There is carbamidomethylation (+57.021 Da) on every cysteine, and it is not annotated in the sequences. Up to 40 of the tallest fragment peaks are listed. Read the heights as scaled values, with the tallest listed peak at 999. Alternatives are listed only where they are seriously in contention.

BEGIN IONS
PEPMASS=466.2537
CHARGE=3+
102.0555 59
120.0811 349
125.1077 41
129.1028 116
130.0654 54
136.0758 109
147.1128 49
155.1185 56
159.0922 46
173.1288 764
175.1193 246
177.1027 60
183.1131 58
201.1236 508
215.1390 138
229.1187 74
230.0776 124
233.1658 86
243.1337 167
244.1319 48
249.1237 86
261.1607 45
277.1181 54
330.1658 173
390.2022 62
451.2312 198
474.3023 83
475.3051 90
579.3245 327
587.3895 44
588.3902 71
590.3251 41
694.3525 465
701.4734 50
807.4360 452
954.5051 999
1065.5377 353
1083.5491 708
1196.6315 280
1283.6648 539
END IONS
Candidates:
#1 LSLEFLDKFER (prob. 0.99)
Modified residues: none
Mass error: -0.4 ppm
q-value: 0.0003
Source protein: Vacuolar proton pump subunit B (SMACR_06242, A0A8S8ZRD6)
Taxon: Sordaria macrospora
Neutral mass: 1395.739 Da
Annotation: 175.1193: y1; 451.2312: y3; 579.3245: y4; 694.3525: y5; 807.4360: y6; 954.5051: y7; 1083.5491: y8; 1196.6315: y9; 1283.6648: y10; 201.1236: b2; 590.3251: b5; 1065.5377: y8-H2O; 183.1131: b2-H2O; 173.1288: a2; 215.1390: int LE-CO; 229.1187: int LD; 233.1658: int FL-CO; 243.1337: int LE; 244.1319: int DK; 249.1237: int EF-CO; 261.1607: int FL; 277.1181: int EF; 330.1658: int SLE; 390.2022: int LEF; 102.0555: imm. E; 120.0811: imm. F

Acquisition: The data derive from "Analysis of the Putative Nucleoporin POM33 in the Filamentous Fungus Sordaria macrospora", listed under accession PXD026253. Biological source: Sordaria macrospora. Recorded for this sample: material: mycelium; medium: biomalt maize medium (BMM), liquid; time: 3 days growth; extract: anti-TagRFP-T pulldown, in-gel tryptic digest. The digestion used trypsin. The mass spectrometer was Q Exactive HF. Multiply charged fragments may be listed at their singly charged m/z, since the data were charge-deconvoluted.